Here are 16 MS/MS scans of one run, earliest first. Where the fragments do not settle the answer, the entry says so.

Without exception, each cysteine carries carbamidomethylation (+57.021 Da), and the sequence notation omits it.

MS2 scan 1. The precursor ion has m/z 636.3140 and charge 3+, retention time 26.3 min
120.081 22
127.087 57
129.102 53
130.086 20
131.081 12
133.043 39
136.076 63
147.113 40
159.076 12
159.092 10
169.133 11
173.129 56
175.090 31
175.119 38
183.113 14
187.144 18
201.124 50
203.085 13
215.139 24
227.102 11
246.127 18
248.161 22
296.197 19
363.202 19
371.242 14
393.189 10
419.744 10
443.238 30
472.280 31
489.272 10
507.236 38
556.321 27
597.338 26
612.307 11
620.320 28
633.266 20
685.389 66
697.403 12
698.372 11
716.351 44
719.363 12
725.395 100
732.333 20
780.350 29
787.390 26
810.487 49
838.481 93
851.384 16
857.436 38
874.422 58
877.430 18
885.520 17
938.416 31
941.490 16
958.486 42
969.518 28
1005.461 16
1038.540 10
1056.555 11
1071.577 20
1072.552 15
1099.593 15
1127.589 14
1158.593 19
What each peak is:
175.12	y(1)
393.19	y(3)
507.24	y(4)
620.32	y(5)
780.35	y(6)
851.38	y(7)
938.42	y(8)
201.12	b(2)
371.24	b(3)
597.34	b(5)
725.40	b(6)
363.20	b(6)(2+)
838.48	b(7)
419.74	b(7)(2+)
969.52	b(8)
1056.56	b(9)
1127.59	b(10)
443.24	y(4)-64
556.32	y(5)-64
716.35	y(6)-64
787.39	y(7)-64
874.42	y(8)-64
1005.46	y(9)-64
183.11	b(2)-18
1038.54	b(9)-18
173.13	a(2)
697.40	a(6)
810.49	a(7)
1099.59	a(10)
133.04	Imm-C(cam)
Possible peptides: {"VTR(+14.02)PEQLMSACINAM(+15.99)R": 0.70, "VTRPE(+14.02)QLMSACINAM(+15.99)R": 0.15}

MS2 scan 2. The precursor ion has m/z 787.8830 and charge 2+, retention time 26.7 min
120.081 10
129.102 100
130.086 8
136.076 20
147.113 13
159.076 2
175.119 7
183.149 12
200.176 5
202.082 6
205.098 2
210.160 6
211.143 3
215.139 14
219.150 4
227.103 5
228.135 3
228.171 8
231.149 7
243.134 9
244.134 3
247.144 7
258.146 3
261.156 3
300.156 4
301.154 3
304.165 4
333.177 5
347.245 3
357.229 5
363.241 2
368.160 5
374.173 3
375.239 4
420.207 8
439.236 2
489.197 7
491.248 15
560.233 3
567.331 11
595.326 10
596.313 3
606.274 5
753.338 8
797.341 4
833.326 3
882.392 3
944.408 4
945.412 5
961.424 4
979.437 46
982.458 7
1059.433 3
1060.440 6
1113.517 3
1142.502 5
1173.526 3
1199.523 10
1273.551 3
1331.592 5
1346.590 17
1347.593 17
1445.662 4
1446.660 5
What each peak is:
147.11	y(1)
333.18	y(3)
420.21	y(4)
491.25	y(5)
606.27	y(6)
753.34	y(7)
882.39	y(8)
979.44	y(9)
1142.50	y(10)
1199.52	y(11)
1346.59	y(12)
1445.66	y(13)
228.17	b(2)
375.24	b(3)
595.33	b(5)
129.10	y(1)-18
130.09	y(1)-17
258.15	y(2)-18
961.42	y(9)-18
210.16	b(2)-18
211.14	b(2)-17
357.23	b(3)-18
200.18	a(2)
347.25	a(3)
567.33	a(5)
159.08	int(AS)
205.10	int(FG)
219.15	int(VF-28)
227.10	int(PE)
247.14	int(VF)
304.17	int(VFG)
368.16	int(FGY)
374.17	int(PEF)
489.20	int(PEFD)
560.23	int(PEFDA)
120.08	Imm-F
136.08	Imm-Y
1347.59	y(12) iso1
1446.66	y(13) iso1
Possible peptides: {"KVFGYPEFDASGEK as its M+1 isotope": 0.99}
Mods: none | Intensity explained: 76% | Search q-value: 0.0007

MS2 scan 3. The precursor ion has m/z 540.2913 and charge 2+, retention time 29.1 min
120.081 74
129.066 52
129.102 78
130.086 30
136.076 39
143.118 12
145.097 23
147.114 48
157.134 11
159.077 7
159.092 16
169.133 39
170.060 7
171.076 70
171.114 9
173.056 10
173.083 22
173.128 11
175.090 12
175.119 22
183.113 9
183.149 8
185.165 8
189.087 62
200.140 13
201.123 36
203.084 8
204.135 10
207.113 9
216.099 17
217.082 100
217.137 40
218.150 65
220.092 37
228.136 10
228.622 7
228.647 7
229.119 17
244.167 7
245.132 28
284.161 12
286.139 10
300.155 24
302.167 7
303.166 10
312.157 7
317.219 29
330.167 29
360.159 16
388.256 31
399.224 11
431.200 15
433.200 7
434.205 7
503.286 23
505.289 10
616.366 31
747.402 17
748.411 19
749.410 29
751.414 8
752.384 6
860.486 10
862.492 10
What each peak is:
147.11	y(1)
218.15	y(2)
317.22	y(3)
388.26	y(4)
503.29	y(5)
616.37	y(6)
747.40	y(7)
860.49	y(8)
217.08	b(2)
330.17	b(3)
129.10	y(1)-18
130.09	y(1)-17
200.14	y(2)-18
201.12	y(2)-17
312.16	b(3)-18
189.09	a(2)
302.17	a(3)
286.14	int(DAV)
300.16	int(LDA)
360.16	int(DLM)
399.22	int(LDAV)
431.20	int(MLDA)
748.41	y(7) iso1
749.41	y(7) iso2
Possible peptides: {"TDLMLDAVAK as its M+3 isotope": 0.99}
Mods: none | Intensity explained: 50% | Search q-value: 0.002

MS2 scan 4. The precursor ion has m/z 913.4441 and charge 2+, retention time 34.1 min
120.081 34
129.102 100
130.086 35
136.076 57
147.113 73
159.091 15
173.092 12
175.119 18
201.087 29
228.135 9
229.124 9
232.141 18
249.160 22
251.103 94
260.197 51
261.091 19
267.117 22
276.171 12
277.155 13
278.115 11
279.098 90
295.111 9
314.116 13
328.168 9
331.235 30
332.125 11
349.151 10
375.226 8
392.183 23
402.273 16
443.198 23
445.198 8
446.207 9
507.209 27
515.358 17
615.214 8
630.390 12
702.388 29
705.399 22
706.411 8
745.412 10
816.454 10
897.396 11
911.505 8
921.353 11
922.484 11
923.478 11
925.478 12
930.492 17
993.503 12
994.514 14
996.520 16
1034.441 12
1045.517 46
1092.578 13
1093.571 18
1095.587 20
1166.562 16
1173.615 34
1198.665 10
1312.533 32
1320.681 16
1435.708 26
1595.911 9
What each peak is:
147.11	y(1)
260.20	y(2)
375.23	y(3)
702.39	y(6)
993.50	y(9)
1092.58	y(10)
201.09	b(2)
332.13	b(3)
129.10	y(1)-18
130.09	y(1)-17
314.12	b(3)-18
615.21	b(6)-17
173.09	a(2)
228.14	int(VAG)
328.17	int(PMV)
443.20	int(PMVD)
136.08	Imm-Y
994.51	y(9) iso1
Possible peptides: {"EAMENGVVAGYPMVDIK as its M+3 isotope": 0.95}
Mods: none | Intensity explained: 35% | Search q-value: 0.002

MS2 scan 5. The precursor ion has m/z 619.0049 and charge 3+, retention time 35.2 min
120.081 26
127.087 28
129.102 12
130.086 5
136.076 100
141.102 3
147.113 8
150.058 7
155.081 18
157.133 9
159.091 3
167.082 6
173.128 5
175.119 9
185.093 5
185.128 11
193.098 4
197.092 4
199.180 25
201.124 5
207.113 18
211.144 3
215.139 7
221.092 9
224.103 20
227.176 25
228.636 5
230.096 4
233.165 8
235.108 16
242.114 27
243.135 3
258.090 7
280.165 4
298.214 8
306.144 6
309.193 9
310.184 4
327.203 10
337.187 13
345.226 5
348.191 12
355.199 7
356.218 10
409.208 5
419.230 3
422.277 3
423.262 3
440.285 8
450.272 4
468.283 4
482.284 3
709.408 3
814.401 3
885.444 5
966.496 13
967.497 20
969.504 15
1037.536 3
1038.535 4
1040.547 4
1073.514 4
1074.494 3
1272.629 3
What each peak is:
175.12	y(1)
345.23	y(3)
482.28	y(4)
709.41	y(6)
966.50	y(8)
1037.54	y(9)
155.08	b(2)
242.11	b(3)
355.20	b(4)
468.28	b(5)
224.10	b(3)-18
337.19	b(4)-18
450.27	b(5)-18
127.09	a(2)
327.20	a(4)
440.29	a(5)
298.21	int(IIA)
306.14	int(AYA)
348.19	int(IAY)
419.23	int(IAYA)
136.08	Imm-Y
967.50	y(8) iso1
1038.54	y(9) iso1
Possible peptides: {"GPSLIIAYAPCINHGLR as its M+3 isotope": 0.99}
Mods: only the fixed ones | Intensity explained: 51% | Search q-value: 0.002

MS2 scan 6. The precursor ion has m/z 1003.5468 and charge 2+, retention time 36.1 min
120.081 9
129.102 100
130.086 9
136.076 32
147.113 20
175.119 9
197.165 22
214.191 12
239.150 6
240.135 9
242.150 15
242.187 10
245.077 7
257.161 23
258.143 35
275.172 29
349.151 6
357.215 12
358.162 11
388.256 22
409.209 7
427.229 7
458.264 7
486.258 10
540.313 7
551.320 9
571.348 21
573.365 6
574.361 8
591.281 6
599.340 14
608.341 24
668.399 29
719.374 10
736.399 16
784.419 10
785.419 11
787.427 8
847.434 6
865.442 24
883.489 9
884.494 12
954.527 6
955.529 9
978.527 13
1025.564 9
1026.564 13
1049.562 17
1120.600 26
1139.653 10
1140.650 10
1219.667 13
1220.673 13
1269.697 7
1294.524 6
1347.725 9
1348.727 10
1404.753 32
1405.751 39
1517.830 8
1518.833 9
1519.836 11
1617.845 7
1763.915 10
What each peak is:
147.11	y(1)
275.17	y(2)
388.26	y(3)
551.32	y(4)
608.34	y(5)
736.40	y(6)
865.44	y(7)
978.53	y(8)
1049.56	y(9)
1120.60	y(10)
1219.67	y(11)
1347.73	y(13)
1404.75	y(14)
1517.83	y(15)
242.19	b(2)
357.22	b(3)
486.26	b(4)
599.34	b(5)
784.42	b(8)
883.49	b(9)
954.53	b(10)
1025.56	b(11)
129.10	y(1)-18
130.09	y(1)-17
257.16	y(2)-18
258.14	y(2)-17
719.37	y(6)-17
847.43	y(7)-18
214.19	a(2)
458.26	a(4)
571.35	a(5)
242.15	int(IQ)
245.08	int(DE)
349.15	int(QGY)
358.16	int(IDE)
136.08	Imm-Y
785.42	b(8) iso1
884.49	b(9) iso1
955.53	b(10) iso1
1026.56	b(11) iso1
1220.67	y(11) iso1
1348.73	y(13) iso1
1405.75	y(14) iso1
1518.83	y(15) iso1
1519.84	y(15) iso2
Possible peptides: {"KIDEIGGAVAAIEQGYIQK as its M+3 isotope": 0.99}
Mods: none | Intensity explained: 81% | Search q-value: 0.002

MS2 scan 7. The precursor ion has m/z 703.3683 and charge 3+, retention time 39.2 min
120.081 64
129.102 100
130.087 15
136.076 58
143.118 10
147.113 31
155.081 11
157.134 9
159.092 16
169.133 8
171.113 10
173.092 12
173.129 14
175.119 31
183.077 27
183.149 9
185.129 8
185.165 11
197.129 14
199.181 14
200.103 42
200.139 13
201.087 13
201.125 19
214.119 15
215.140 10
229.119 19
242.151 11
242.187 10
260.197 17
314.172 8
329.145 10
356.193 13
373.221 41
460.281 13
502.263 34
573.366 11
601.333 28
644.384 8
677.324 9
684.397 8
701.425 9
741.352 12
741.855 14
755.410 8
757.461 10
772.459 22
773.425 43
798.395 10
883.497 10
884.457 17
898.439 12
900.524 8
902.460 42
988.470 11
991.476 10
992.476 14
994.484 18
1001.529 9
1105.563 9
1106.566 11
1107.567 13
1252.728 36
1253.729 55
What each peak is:
175.12	y(1)
373.22	y(3)
502.26	y(4)
601.33	y(5)
902.46	y(8)
1001.53	y(9)
200.14	b(2)
991.48	b(9)
356.19	y(3)-17
755.41	y(7)-18
884.46	y(8)-18
120.08	Imm-F
992.48	b(9) iso1
Possible peptides: {"AKFDELTADLVEATVEPTR as its M+3 isotope": 0.99}
Mods: none | Intensity explained: 26% | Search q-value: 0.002

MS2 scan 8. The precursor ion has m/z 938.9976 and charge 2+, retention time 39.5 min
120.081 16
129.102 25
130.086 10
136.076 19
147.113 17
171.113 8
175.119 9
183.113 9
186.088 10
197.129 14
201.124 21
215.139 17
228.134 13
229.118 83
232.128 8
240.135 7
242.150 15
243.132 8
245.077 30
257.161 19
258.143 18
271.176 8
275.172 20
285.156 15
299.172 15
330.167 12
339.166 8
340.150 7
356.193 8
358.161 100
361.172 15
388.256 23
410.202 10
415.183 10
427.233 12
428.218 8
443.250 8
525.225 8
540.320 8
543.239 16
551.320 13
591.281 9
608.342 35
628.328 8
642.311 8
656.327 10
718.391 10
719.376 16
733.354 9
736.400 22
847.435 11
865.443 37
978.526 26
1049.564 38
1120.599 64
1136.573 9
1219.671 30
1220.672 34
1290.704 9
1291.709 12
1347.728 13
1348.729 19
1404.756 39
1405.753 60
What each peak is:
147.11	y(1)
275.17	y(2)
388.26	y(3)
551.32	y(4)
608.34	y(5)
736.40	y(6)
865.44	y(7)
978.53	y(8)
1049.56	y(9)
1120.60	y(10)
1219.67	y(11)
1290.70	y(12)
1347.73	y(13)
1404.76	y(14)
229.12	b(2)
358.16	b(3)
656.33	b(7)
129.10	y(1)-18
130.09	y(1)-17
257.16	y(2)-18
258.14	y(2)-17
719.38	y(6)-17
847.44	y(7)-18
340.15	b(3)-18
201.12	a(2)
330.17	a(3)
628.33	a(7)
171.11	int(IG)
186.09	int(QG)
215.14	int(EI-28)
228.13	int(IGG)
242.15	int(IQ)
243.13	int(EI)
245.08	int(DE)
285.16	int(GGAV)
299.17	int(IGGA)
415.18	int(DEIG)
136.08	Imm-Y
1220.67	y(11) iso1
1291.71	y(12) iso1
1348.73	y(13) iso1
1405.75	y(14) iso1
Possible peptides: {"IDEIGGAVAAIEQGYIQK as its M+2 isotope": 0.99}
Mods: none | Intensity explained: 82% | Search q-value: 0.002

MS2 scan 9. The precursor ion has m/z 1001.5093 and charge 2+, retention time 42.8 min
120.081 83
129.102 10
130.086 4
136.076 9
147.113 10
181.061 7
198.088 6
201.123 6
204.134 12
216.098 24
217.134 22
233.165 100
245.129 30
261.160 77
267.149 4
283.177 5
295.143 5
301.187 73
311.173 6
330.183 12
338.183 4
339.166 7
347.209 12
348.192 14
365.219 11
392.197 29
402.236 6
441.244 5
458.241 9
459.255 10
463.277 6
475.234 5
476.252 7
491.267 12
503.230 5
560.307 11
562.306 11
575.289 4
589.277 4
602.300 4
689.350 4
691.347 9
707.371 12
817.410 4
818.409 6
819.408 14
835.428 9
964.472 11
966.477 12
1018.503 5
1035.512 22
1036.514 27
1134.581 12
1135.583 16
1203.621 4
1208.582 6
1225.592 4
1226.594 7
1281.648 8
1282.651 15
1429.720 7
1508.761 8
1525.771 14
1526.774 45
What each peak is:
147.11	y(1)
204.13	y(2)
301.19	y(3)
402.24	y(4)
459.26	y(5)
560.31	y(6)
707.37	y(7)
835.43	y(8)
964.47	y(9)
1035.51	y(10)
1134.58	y(11)
1281.65	y(12)
1525.77	y(14)
261.16	b(2)
348.19	b(3)
476.25	b(4)
129.10	y(1)-18
130.09	y(1)-17
283.18	y(3)-18
441.24	y(5)-18
818.41	y(8)-17
330.18	b(3)-18
458.24	b(4)-18
233.17	a(2)
198.09	int(SQ-18)
201.12	int(LS)
216.10	int(SQ)
217.13	int(PF-28)
245.13	int(PF)
267.15	int(FF-28)
295.14	int(FF)
392.20	int(PFF)
491.27	int(PFFV)
562.31	int(PFFVA)
691.35	int(PFFVAE)
120.08	Imm-F
819.41	y(8)-17 iso1
1036.51	y(10) iso1
1135.58	y(11) iso1
1282.65	y(12) iso1
1526.77	y(14) iso1
Possible peptides: {"FLSQPFFVAEQFTGTPGK as its M+1 isotope": 0.99}
Mods: none | Intensity explained: 85% | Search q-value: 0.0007

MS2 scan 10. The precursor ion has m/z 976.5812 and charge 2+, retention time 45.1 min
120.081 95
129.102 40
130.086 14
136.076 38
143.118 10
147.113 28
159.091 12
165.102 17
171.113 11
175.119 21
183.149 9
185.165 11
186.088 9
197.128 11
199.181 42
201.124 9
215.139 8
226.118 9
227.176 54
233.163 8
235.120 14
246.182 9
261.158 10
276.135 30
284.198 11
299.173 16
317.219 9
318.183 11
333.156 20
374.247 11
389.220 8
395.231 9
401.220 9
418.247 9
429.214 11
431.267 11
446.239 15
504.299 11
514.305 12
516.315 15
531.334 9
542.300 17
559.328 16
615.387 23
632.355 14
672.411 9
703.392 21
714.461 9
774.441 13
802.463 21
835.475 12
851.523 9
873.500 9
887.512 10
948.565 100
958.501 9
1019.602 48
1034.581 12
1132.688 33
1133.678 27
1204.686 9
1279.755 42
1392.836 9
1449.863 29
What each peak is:
147.11	y(1)
246.18	y(2)
317.22	y(3)
516.32	y(5)
615.39	y(6)
714.46	y(7)
948.57	y(9)
1019.60	y(10)
1132.69	y(11)
1279.76	y(12)
1392.84	y(13)
1449.86	y(14)
227.18	b(2)
374.25	b(3)
559.33	b(5)
672.41	b(6)
129.10	y(1)-18
130.09	y(1)-17
542.30	b(5)-17
199.18	a(2)
531.33	a(5)
143.12	int(GL-28)
171.11	int(GL)
186.09	int(QG)
235.12	int(PH)
276.14	int(FQ)
299.17	int(QGL)
318.18	int(GLF)
333.16	int(FQG)
389.22	int(LFQ)
431.27	int(GLFL)
446.24	int(LFQG)
632.36	int(PHVVAQ)
120.08	Imm-F
Possible peptides: {"LLFQGLFLAPHVVAQAVK as its M+1 isotope": 0.99}
Mods: none | Intensity explained: 68% | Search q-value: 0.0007

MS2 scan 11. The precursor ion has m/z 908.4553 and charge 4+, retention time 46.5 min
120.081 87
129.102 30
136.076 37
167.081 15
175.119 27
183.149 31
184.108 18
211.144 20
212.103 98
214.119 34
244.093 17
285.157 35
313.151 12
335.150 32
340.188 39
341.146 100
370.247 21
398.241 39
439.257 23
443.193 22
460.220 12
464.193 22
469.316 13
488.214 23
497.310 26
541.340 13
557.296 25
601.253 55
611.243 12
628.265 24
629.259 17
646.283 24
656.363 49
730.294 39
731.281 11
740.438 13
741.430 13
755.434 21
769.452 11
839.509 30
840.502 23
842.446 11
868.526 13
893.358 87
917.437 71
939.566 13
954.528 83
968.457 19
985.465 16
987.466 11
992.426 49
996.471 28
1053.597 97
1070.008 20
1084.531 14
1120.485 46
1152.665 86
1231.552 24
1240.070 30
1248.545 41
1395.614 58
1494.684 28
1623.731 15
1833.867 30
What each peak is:
175.12	y(1)
398.24	b(4)
497.31	b(5)
370.25	a(4)
469.32	a(5)
120.08	Imm-F
136.08	Imm-Y
Possible peptides: {"LNAVVNDFWAEISESVDKIEVLYEDEGFRSR as its M+1 isotope": 0.50}

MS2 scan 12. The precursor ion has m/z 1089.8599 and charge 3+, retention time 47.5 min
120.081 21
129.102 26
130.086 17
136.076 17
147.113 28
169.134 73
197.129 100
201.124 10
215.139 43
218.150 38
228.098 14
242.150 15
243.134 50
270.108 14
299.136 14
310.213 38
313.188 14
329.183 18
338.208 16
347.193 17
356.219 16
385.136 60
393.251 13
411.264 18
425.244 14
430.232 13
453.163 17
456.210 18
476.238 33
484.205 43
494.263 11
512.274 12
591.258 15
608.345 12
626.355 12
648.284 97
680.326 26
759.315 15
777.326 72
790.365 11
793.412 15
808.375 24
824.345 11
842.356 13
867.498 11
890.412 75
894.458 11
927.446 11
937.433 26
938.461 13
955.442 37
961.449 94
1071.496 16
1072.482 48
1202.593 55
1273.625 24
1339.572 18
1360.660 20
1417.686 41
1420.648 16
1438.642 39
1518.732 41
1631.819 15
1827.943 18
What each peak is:
147.11	y(1)
218.15	y(2)
347.19	y(3)
476.24	y(4)
591.26	y(5)
648.28	y(6)
777.33	y(7)
890.41	y(8)
961.45	y(9)
1202.59	y(11)
1273.63	y(12)
1360.66	y(13)
1417.69	y(14)
1518.73	y(15)
1631.82	y(16)
1827.94	y(18)
243.13	b(2)
356.22	b(3)
808.38	b(7)
955.44	b(8)
1339.57	b(12)
1438.64	b(13)
129.10	y(1)-18
130.09	y(1)-17
201.12	y(2)-17
329.18	y(3)-18
759.32	y(7)-18
1071.50	y(10)-18
1072.48	y(10)-17
338.21	b(3)-18
425.24	b(4)-18
512.27	b(5)-18
790.37	b(7)-18
937.43	b(8)-18
215.14	a(2)
927.45	a(8)
169.13	int(VP-28)
197.13	int(VP)
242.15	int(LQ)
270.11	int(PGD)
310.21	int(PVI)
313.19	int(ALQ)
385.14	int(PGDD)
411.26	int(PVIT)
453.16	int(SSYD)
484.21	int(PGDDV)
120.08	Imm-F
136.08	Imm-Y
Possible peptides: {"ELLSSYDFPGDDVPVITGSALQALEGDEEAK as its M+2 isotope": 0.99}
Mods: none | Intensity explained: 88% | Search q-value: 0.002

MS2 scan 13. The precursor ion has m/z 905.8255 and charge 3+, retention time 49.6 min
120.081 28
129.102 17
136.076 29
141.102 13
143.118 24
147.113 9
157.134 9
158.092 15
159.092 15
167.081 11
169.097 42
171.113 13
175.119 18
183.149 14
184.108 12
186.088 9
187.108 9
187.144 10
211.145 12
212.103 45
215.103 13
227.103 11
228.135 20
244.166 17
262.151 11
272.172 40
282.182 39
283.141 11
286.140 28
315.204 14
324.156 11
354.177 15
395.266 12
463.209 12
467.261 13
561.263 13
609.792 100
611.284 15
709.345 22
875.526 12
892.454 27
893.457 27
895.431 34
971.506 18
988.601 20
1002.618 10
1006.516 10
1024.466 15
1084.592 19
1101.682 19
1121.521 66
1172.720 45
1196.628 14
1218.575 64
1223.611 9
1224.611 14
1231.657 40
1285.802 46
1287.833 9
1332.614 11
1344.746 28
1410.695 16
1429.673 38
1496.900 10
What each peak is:
175.12	y(1)
463.21	y(4)
709.35	y(6)
895.43	y(7)
1024.47	y(8)
1121.52	y(9)
561.26	y(9)(2+)
1218.58	y(10)
609.79	y(10)(2+)
1332.61	y(11)
1429.67	y(12)
171.11	b(2)
228.14	b(3)
988.60	b(10)
1101.68	b(11)
1172.72	b(12)
1285.80	b(13)
1496.90	b(15)
158.09	y(1)-17
143.12	a(2)
183.15	int(LP-28)
184.11	int(PN-28)
211.15	int(LP)
212.10	int(PN)
227.10	int(PE)
282.18	int(ALP)
324.16	int(PPE)
395.27	int(LALP)
120.08	Imm-F
159.09	Imm-W
Possible peptides: {"GIGLGLVQHLLALPNPPEWVFAGCR as its M+1 isotope": 0.99}
Mods: only the fixed ones | Intensity explained: 58% | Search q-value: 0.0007 | Source protein: C-factor (LOC415661, A0A8V0ZI86) | Taxon: Gallus gallus

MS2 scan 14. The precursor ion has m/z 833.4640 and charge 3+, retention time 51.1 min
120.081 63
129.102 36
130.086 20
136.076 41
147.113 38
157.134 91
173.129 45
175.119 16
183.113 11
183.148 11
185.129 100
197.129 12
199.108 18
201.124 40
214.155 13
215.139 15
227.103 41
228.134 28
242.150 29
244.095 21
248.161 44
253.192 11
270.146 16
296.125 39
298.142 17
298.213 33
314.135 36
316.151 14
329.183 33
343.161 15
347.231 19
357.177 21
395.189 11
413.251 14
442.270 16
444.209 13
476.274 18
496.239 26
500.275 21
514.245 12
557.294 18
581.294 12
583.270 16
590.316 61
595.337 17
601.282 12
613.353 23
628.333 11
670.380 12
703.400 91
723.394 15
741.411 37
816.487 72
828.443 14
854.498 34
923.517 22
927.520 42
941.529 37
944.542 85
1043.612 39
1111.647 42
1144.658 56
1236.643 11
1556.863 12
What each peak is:
147.11	y(1)
1111.65	y(9)
185.13	b(2)
298.21	b(3)
129.10	y(1)-18
130.09	y(1)-17
442.27	y(7)-17(2+)
157.13	a(2)
357.18	int(NEL)
120.08	Imm-F
Possible peptides: {"LALAFGVDDLEEIPNELREILK as its M+1 isotope": 0.30, "LALAFGVDDIEEIPNELREILK as its M+1 isotope": 0.30}

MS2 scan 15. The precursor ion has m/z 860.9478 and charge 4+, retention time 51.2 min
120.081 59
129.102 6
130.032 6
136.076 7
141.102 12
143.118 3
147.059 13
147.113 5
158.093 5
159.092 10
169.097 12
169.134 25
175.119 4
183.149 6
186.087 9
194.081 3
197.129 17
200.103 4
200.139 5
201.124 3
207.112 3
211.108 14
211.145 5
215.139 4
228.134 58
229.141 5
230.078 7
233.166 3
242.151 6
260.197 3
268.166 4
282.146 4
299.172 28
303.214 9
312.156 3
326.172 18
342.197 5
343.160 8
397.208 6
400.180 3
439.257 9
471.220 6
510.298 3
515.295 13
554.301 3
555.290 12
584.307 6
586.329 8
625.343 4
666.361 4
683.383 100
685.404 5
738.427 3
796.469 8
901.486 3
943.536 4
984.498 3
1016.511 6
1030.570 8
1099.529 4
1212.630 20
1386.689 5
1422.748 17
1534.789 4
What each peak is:
147.11	y(1)
303.21	y(2)
515.30	y(4)
586.33	y(5)
683.38	y(6)
342.20	y(6)(2+)
796.47	y(7)
943.54	y(8)
1030.57	y(9)
1534.79	y(13)
228.13	b(2)
299.17	b(3)
129.10	y(1)-18
666.36	y(6)-17
211.11	b(2)-17
282.15	b(3)-17
200.14	a(2)
141.10	int(AP-28)
169.10	int(AP)
169.13	int(PV-28)
183.15	int(IP-28)
197.13	int(PV)
200.10	int(QA)
201.12	int(LS)
211.15	int(IP)
242.15	int(LQ)
268.17	int(APV)
326.17	int(PVE)
397.21	int(APVE)
439.26	int(PVEL)
120.08	Imm-F
159.09	Imm-W
Possible peptides: {"VQAPVELFSDWLQVGHVDEFLSFIPAPDRK as its M+1 isotope": 0.90}
Mods: none | Intensity explained: 72% | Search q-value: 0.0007

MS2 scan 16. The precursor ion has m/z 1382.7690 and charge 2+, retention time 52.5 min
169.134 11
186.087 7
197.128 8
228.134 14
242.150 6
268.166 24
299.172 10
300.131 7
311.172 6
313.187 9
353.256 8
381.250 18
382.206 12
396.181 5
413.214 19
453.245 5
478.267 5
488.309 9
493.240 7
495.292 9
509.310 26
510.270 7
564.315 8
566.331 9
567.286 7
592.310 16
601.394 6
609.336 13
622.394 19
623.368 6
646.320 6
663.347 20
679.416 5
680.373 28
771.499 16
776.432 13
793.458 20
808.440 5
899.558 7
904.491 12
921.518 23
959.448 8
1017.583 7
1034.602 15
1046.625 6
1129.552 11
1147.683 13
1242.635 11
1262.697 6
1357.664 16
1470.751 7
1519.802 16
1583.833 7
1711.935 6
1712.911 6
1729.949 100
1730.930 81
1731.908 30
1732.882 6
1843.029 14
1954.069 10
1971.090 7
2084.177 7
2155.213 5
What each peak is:
488.31	y(4)
601.39	y(5)
771.50	y(7)
899.56	y(8)
1046.63	y(9)
1147.68	y(10)
1262.70	y(11)
1519.80	y(14)
1729.95	y(16)
1843.03	y(17)
1971.09	y(18)
2084.18	y(19)
2155.21	y(20)
228.13	b(2)
299.17	b(3)
413.21	b(4)
510.27	b(5)
609.34	b(6)
680.37	b(7)
793.46	b(8)
921.52	b(9)
1034.60	b(10)
808.44	y(15)-17(2+)
1711.94	y(16)-18
1712.91	y(16)-17
1954.07	y(18)-17
493.24	b(5)-17
592.31	b(6)-17
663.35	b(7)-17
776.43	b(8)-17
904.49	b(9)-17
1017.58	b(10)-17
169.13	int(PV-28)
186.09	int(NA)
197.13	int(PV)
242.15	int(IQ)
268.17	int(PVA)
300.13	int(NAN)
311.17	int(NPV)
313.19	int(AIQ)
381.25	int(PVAI)
382.21	int(ANPV)
509.31	int(PVAIQ)
622.39	int(PVAIQI)
Possible peptides: {"LNANPVAIQIPIGAEDTFQGLIDLIK as its M+1 isotope": 0.98}
Mods: none | Intensity explained: 71% | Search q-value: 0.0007

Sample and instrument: The digesting enzyme was trypsin. Tandem mass spectra were obtained on Q Exactive HF by means of HCD fragmentation.